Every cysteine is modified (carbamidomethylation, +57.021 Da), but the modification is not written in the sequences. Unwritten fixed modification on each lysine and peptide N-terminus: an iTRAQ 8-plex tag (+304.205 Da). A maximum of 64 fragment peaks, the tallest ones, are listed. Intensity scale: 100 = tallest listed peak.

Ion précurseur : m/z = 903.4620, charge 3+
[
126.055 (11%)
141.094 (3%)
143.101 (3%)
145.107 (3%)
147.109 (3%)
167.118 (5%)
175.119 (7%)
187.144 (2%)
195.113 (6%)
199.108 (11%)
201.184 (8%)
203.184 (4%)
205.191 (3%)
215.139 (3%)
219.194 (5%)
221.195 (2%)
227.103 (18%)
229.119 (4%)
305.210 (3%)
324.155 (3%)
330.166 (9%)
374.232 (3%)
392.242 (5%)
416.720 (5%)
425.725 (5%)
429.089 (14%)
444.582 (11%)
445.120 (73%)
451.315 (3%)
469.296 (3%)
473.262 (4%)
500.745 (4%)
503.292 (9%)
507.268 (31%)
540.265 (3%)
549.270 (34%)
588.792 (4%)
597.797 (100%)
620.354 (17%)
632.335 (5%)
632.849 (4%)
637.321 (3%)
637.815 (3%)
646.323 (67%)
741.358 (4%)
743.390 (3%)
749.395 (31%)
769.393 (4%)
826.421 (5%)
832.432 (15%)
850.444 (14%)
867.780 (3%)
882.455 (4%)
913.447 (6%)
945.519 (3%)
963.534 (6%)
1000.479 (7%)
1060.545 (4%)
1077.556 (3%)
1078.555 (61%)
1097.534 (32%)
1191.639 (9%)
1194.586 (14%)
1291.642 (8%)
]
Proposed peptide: SDIETLDIPEPPPSSGHESQLR
Est. probability: 99%
Modifications: only the fixed ones
Formula: C109[13C]7H186N31[15N]O42
Monoisotopic mass: 2707.3608 Da
Share of listed intensity explained: 75%
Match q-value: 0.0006
From protein: Ubiquitin domain containing 2 (Ubtd2, F1LVF9)
Residues: 146-167
Stretches of unproven order: P9-E10, S19-L21
Peak identities:
ion	m/z
internal PP-28	167.118
y(1)	175.119
internal TL-28	187.144
internal PP	195.113
internal PE-28	199.108
internal TL	215.139
internal PE	227.103
internal DI	229.119
intact tag	305.210
internal PEP	324.155
internal TLD	330.166
b(1)	392.242
y(9)^2+	500.745
y(4)	503.292
b(2)	507.268
y(10)-18^2+	540.265
y(10)^2+	549.270
y(11)-18^2+	588.792
y(11)^2+	597.797
b(3)	620.354
y(5)	632.335
y(12)-18^2+	637.321
y(12)-17^2+	637.815
y(12)^2+	646.323
b(4)	749.395
y(6)	769.393
y(7)	826.421
b(5)-18	832.432
b(5)	850.444
y(8)	913.447
b(6)-18	945.519
b(6)	963.534
y(9)	1000.479
b(7)-18	1060.545
b(7)	1078.555
y(10)	1097.534
b(8)	1191.639
y(11)	1194.586
y(12)	1291.642

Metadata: Source organism: Rattus rattus. Experimental condition: material: INS-1E insulinoma cells; strain: INS-1E. Protein digestion was performed with trypsin. Fragmentation by HCD; spectra measured on LTQ Orbitrap Velos.